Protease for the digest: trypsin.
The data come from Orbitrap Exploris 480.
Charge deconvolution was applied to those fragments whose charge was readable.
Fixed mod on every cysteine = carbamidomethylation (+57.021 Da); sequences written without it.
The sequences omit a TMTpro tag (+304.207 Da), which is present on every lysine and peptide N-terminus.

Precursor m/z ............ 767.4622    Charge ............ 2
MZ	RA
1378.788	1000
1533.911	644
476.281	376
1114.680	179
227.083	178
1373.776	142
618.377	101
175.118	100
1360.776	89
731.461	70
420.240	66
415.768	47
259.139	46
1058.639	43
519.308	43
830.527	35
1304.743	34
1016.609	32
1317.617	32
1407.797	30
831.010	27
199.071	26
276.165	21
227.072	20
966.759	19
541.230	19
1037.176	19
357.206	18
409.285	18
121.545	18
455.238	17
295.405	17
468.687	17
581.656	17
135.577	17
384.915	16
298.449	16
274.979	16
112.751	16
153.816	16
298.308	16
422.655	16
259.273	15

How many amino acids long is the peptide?
11 amino acid residues.

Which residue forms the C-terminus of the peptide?
Arginine (R).

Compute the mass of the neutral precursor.
From (m/z − 1.00728) × 2 we get 1532.910 Da.

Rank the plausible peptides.
DVVIVLDSITR [0.99]

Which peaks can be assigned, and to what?
y1 = 175.118, y2-NH3 = 259.139, y2 = 276.165, b1 = 420.240, y4 = 476.281, b2 = 519.308, b3 = 618.377, b4 = 731.461, b5 = 830.527, b7 = 1058.639, y10 = 1114.680, p = 1533.911

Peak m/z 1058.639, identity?
m/z 1058.639 corresponds to b7, i.e. the first 7 residues (DVVIVLD), charge 1+.

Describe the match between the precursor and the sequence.
Computed m/z 767.4622, giving 0.0 ppm error.